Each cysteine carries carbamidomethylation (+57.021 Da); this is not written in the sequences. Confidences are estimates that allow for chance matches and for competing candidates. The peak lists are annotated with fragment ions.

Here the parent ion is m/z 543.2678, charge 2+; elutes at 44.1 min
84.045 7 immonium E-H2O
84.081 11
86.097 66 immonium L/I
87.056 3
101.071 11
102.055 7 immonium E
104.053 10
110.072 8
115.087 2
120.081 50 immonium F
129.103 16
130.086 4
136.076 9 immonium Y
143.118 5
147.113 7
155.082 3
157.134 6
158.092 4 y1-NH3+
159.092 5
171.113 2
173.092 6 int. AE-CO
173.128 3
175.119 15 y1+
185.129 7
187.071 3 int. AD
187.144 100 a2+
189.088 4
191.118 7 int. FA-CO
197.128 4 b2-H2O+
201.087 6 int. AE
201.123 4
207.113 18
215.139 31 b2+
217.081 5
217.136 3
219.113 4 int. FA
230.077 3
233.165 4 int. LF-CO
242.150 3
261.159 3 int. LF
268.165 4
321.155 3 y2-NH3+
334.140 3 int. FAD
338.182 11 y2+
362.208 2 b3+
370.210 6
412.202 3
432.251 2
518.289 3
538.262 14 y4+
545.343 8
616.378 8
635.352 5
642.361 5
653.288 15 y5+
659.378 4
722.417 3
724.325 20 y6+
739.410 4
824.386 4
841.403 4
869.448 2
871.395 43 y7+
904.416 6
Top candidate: TLFADAEYR [very strong]
Modified residues: none
Formula: C49H72N12O16
Error: +2.0 ppm
Backbone bonds with an ion: 6 of 8
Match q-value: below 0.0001
Measured neutral mass: 1084.521 Da
Order not fixed by the main ion series: T1-L2, A6-E7

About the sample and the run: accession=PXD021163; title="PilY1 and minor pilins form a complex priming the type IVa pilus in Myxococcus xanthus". Organism: Myxococcus xanthus DK 1622. Experimental condition: strain: DK1622 derivative. The digest was prepared with trypsin. These spectra were measured on Q Exactive.